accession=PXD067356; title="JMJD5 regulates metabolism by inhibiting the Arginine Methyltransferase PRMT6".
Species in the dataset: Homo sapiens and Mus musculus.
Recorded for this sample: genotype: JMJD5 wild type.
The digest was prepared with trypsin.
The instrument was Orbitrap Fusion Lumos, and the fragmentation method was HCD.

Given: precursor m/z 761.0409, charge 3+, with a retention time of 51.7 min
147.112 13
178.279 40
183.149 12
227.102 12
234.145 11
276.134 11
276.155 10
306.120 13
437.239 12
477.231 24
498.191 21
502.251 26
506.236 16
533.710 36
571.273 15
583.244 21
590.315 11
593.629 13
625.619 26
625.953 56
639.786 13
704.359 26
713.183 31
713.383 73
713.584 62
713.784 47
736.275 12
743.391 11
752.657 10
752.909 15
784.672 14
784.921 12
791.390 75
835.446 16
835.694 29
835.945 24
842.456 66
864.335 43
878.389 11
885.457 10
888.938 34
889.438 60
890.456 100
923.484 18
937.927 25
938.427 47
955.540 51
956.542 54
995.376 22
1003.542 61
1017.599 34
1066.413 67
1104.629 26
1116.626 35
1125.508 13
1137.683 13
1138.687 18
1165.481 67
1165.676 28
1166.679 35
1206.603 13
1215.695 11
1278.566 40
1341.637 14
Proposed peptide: DRMSMDQMAVLLVSNINESK
Confidence: firm, 99%
Runners-up: nothing close
Mods: none
Formula: C93H161N27O33S3
Precursor mass error: +4.2 ppm
Intensity explained: 38%
Bond coverage: 13 of 19
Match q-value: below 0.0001
Protein match: Zinc finger C3H1 domain-containing protein (ZFC3H1, O60293)
Organism: Homo sapiens
Precursor neutral mass: 2280.101 Da
Stretches of unproven order: D1-D6, N17-E18
Peak assignments: 147.112 = y1, 234.145 = y2, 477.231 = y4, 498.191 = b8++, 533.710 = b9++, 583.244 = b10++, 590.315 = y5, 639.786 = b11++, 704.359 = y6, 736.275 = b6, 791.390 = y7, 864.335 = b7, 890.456 = y8, 995.376 = b8, 1003.542 = y9, 1066.413 = b9, 1116.626 = y10, 1165.481 = b10, 1215.695 = y11, 1278.566 = b11